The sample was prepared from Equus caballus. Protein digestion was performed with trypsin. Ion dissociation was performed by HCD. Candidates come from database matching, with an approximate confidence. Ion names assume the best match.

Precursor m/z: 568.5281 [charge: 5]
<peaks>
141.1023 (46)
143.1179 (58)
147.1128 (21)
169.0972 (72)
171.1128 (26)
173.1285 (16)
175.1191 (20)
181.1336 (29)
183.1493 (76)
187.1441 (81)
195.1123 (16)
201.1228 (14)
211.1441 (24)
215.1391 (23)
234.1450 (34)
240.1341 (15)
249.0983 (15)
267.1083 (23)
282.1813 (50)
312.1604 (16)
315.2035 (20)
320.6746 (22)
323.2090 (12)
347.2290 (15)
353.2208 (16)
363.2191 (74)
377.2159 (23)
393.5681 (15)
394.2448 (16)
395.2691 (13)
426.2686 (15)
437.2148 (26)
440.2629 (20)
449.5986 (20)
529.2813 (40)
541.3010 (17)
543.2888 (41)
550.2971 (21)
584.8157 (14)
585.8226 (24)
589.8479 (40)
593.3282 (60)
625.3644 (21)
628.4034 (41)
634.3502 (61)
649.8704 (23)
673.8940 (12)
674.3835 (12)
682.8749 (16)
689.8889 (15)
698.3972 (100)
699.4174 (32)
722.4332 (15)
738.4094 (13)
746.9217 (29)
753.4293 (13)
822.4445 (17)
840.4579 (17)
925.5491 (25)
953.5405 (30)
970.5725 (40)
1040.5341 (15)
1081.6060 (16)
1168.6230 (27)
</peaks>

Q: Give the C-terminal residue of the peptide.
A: Residue: lysine (K).

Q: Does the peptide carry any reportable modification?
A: No reportable modification.

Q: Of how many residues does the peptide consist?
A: The peptide has 26 residues.

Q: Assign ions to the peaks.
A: 147.1128 is y1 +K | 315.2035 is y3 +PA | 593.3282 is y11 2+ | 649.8704 is y12 2+ +I | 698.3972 is y13 2+ +P | 746.9217 is y14 2+ +P | 543.2888 is b4 | 320.6746 is b5 2+ +P | 753.4293 is b6 +L | 377.2159 is b6 2+ | 840.4579 is b7 +S | 953.5405 is b8 +L | 589.8479 is b10 2+ +KP | 393.5681 is b10 3+ | 625.3644 is b11 2+ +A | 673.8940 is b12 2+ +P | 449.5986 is b12 3+ | 201.1228 is y2-NH3 | 541.3010 is y10-NH3 2+ | 1168.6230 is y11-NH3 | 584.8157 is y11-NH3 2+ | 689.8889 is y13-NH3 2+ | 738.4094 is y14-NH3 2+ | 312.1604 is b5-NH3 2+ | 822.4445 is b7-H2O | 925.5491 is a8 | 394.2448 is internal-KPAP | 426.2686 is internal-SLKP

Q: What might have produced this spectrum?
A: KREEPLSLKPAPPPISGPGYRPRPAK (99%)

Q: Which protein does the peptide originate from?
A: Fibrinogen beta chain (FGB, F6PH38), residues 56 to 81.